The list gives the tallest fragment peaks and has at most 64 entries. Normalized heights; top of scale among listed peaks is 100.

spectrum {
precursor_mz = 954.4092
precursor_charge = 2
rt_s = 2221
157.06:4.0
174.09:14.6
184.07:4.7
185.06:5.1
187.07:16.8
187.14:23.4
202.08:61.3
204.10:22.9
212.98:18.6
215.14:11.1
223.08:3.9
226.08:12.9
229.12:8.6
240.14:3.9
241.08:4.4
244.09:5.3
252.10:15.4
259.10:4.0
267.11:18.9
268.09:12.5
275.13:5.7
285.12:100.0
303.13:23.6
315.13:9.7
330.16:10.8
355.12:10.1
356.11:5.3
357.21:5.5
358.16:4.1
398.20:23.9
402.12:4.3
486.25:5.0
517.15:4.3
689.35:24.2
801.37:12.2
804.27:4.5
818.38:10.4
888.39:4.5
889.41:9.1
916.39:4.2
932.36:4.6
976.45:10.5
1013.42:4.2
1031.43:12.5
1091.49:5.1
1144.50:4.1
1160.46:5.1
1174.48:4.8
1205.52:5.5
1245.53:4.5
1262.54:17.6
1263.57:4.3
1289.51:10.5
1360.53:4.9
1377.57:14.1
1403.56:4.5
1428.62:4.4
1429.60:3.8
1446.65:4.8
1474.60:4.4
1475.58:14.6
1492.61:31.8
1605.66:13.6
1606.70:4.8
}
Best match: NSTIDDGNDSAEKVEENA
Probability correct: 99%
Next best: nothing close
Modified residues: none | Molecular formula: C74H118N22O37 | Calculated mass: 1906.8028 Da | Precursor error: +0.5 ppm | Share of listed intensity explained: 77% | Bonds covered: 13 of 17 | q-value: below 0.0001 | From protein: Coronin (DPMN_178952, A0A9D4EDQ1) | Position in protein: 544-561 | Precursor neutral mass: 1906.804 Da
Peak assignments:
174.09	a2
184.07	b2-H2O
185.06	b2-NH3
187.07	y2-NH3
187.14	int. TI-CO
202.08	b2
204.10	y2
215.14	int. TI
226.08	int. EN-H2O
229.12	int. ID
244.09	int. EN
275.13	a3
285.12	b3-H2O
303.13	b3
315.13	y3-H2O
330.16	int. TID
357.21	int. EKV
398.20	b4-H2O
402.12	int. DDGN
486.25	int. EKVE
689.35	y6
801.37	y7-NH3
818.38	y7
888.39	y17-H2O^2
889.41	y8
932.36	b9
976.45	y9
1091.49	y10
1205.52	y11
1245.53	y12-NH3
1262.54	y12
1360.53	y13-NH3
1377.57	y13
1428.62	b14-H2O
1429.60	b14-NH3
1446.65	b14
1474.60	y14-H2O
1475.58	y14-NH3
1492.61	y14
1605.66	y15

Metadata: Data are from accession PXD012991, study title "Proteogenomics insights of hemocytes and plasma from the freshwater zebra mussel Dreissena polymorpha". Sampled organism(s): Dreissena polymorpha. The proteins were cleaved with trypsin. Tandem mass spectra were obtained on Q Exactive.